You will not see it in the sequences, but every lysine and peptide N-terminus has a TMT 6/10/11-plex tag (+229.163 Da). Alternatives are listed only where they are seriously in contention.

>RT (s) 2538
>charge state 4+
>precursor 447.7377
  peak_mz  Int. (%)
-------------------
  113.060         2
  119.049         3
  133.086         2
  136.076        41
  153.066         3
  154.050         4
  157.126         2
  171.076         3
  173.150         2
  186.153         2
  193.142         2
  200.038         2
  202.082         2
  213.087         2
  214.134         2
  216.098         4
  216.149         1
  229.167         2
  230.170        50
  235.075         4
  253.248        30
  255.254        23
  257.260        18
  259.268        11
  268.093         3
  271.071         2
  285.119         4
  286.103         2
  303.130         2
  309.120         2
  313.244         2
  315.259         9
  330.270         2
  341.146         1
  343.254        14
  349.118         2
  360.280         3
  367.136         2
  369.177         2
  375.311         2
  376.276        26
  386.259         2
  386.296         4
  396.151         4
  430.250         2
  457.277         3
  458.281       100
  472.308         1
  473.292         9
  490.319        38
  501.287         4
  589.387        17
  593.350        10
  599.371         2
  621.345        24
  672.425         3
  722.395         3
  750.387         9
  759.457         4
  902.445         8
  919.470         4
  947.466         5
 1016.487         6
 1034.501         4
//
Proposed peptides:
1) IDYETNSM[Oxidation]VNK 0.99
Modifications: oxidation on M8
Elemental formula: C71[13C]8H128N16[15N]2O26S
Precursor mass error: +2.2 ppm
Intensity explained: 69%
Cleavages seen: 7 of 10
Organism: Pisum sativum
Neutral mass: 1786.922 Da
Order taken from the database: T5-M8
Peak labels:
136.076	imm Y
202.082	internal-NS
216.098	internal-TN
230.170	cleaved tag
235.075	internal-SM[Oxidation]
285.119	internal-TNS-H2O
303.130	internal-TNS
315.259	a1
343.254	b1
349.118	internal-NSM[Oxidation]
376.276	y1
458.281	b2
472.308	y2-H2O
473.292	y2-NH3
490.319	y2
589.387	y3
593.350	a3
621.345	b3
672.425	y4-CH4SO
722.395	a4
750.387	b4
759.457	y5-CH4SO
947.466	b6-H2O
1034.501	b7-H2O

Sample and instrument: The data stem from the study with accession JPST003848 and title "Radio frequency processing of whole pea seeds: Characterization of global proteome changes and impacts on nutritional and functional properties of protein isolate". The sample is from Lathyrus oleraceus subsp. oleraceus. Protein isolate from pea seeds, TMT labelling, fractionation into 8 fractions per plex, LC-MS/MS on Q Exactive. Conditions of this sample: material: seed protein isolate. Proteolytic enzyme: trypsin. The instrument in this experiment was Q Exactive.